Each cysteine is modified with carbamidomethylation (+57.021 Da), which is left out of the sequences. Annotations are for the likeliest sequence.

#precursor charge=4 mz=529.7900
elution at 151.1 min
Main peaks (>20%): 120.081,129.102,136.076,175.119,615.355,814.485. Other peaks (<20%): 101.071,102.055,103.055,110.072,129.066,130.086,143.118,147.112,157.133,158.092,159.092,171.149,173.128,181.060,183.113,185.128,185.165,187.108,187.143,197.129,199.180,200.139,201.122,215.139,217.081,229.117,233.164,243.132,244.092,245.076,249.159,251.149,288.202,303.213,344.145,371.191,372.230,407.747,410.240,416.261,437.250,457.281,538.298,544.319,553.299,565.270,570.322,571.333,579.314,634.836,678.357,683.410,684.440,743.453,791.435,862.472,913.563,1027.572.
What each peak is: 175.119 = y1 +R; 288.202 = y2 +L; 416.261 = y3 +Q; 544.319 = y4 +Q; 615.355 = y5 +A; 743.453 = y6 +K; 372.230 = y6^2; 814.485 = y7 +A; 407.747 = y7^2; 913.563 = y8 +V; 457.281 = y8^2; 579.314 = y10^2 +DE; 200.139 = b2 +AK; 570.322 = b5 +LEQ; 683.410 = b6 +L; 158.092 = y1-17; 634.836 = y11-18^2; 183.113 = b2-17; 553.299 = b5-17; 201.122 = int. EV-28; 215.139 = int. LE-28; 217.081 = int. Q(deam)D-28; 229.117 = int. EV; 243.132 = int. LE; 245.076 = int. Q(deam)D; 344.145 = int. DEV; 371.191 = int. LEQ; 101.071 = imm. Q; 102.055 = imm. E; 120.081 = imm. F
Best match: AKLEQLFQ(deam)DEVAKAQQLR
Reliability: high, 90%
Modifications: deamidation on Q8 | Formula: C93H154N26O30 | Monoisotopic mass: 2115.1324 Da | Mass error: -0.7 ppm | Explained intensity: 56%

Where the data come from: The sample comes from Homo sapiens. Sample conditions: material: fibroblast cells; treatment: interleukin 1-beta; extract: nuclear protein fraction; method: data-dependent LC-MS/MS, Q Exactive, label-free. The digesting enzyme was trypsin. The peptide ions were fragmented by HCD.